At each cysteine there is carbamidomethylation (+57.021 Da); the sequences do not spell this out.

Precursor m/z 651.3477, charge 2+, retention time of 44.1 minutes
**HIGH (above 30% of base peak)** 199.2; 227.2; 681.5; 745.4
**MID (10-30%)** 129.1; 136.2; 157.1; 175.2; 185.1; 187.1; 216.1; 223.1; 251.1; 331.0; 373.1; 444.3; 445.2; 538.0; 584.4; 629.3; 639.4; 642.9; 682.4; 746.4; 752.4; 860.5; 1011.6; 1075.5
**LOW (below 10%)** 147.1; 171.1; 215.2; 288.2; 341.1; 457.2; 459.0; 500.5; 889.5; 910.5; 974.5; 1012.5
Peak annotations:
| m/z | ion |
|---|---|
| 175.2 | y(1) |
| 288.2 | y(2) |
| 444.3 | y(4) |
| 745.4 | y(7) |
| 373.1 | y(7)++ |
| 860.5 | y(8) |
| 974.5 | y(9) |
| 1075.5 | y(10) |
| 227.2 | b(2) |
| 157.1 | y(1)-H2O |
| 199.2 | a(2) |
| 746.4 | y(7) isotope |
Best match: LLTNDPGM(ox)GVIR (0.99)
Formula: C55H96N16O18S
Precursor error: -0.1 ppm
Intensity explained: 43%
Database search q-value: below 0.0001
Measured neutral mass: 1300.681 Da
Residues the ladder does not order: P6-M8, G9-V10

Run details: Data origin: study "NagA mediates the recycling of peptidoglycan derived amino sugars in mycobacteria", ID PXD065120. Origin (species): Mycolicibacterium smegmatis. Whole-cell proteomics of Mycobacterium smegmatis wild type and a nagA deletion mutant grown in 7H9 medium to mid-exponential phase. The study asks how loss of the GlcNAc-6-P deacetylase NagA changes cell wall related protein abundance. Recorded for this sample: material: whole cells; medium: Middlebrook 7H9; time: mid-exponential phase (OD600 0.8); genotype: wild type. The peptides come from proteins digested with trypsin. Instrument: Orbitrap Fusion. Expect fragment mass errors of up to 0.5 m/z.